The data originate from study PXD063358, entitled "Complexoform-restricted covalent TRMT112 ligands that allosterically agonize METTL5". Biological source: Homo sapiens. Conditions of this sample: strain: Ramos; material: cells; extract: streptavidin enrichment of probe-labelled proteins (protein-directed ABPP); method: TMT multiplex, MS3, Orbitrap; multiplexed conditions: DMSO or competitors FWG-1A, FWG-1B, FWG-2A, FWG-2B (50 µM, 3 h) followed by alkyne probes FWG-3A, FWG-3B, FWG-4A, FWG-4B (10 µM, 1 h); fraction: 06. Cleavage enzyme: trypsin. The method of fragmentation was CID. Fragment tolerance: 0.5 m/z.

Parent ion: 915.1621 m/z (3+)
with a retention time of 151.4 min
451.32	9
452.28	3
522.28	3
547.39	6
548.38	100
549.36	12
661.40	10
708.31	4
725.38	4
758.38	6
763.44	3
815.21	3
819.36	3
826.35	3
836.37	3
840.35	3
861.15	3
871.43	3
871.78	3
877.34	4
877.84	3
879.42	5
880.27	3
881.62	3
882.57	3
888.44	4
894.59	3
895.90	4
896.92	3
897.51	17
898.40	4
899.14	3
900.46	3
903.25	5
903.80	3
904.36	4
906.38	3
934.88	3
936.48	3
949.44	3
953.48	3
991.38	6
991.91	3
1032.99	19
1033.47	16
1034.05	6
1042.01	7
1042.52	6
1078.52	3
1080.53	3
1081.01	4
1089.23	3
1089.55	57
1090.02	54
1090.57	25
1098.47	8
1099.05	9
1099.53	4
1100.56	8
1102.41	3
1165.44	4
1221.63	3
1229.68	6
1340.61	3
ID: NLEALALDLM[Oxidation]EPEQAVDLTLPK[TMTpro] (90%)
PTMs: oxidation on M10 and a TMTpro tag on K22
Calculated monoisotopic mass: 2742.4686 Da
Precursor mass error: -1.5 ppm
Intensity explained: 46%
Cleavages seen: 9 of 21
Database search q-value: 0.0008
From protein: X-ray repair cross-complementing protein 6 (XRCC6, P12956)
Position in protein: 489-510
Precursor neutral mass: 2742.464 Da
Order not shown by the fragments: N1-L7, P12-A15, V16-T19
What each peak is: y1 = 451.32, y1 isotope = 452.28, y2 = 548.38, y2 isotope = 549.36, y3 = 661.40, b7 = 725.38, b8 = 840.35, b9-NH3 = 936.48, b9 = 953.48, b19-H2O++ = 1032.99, y7 = 1089.55, b20++ = 1099.05, b10 = 1100.56, b11 = 1229.68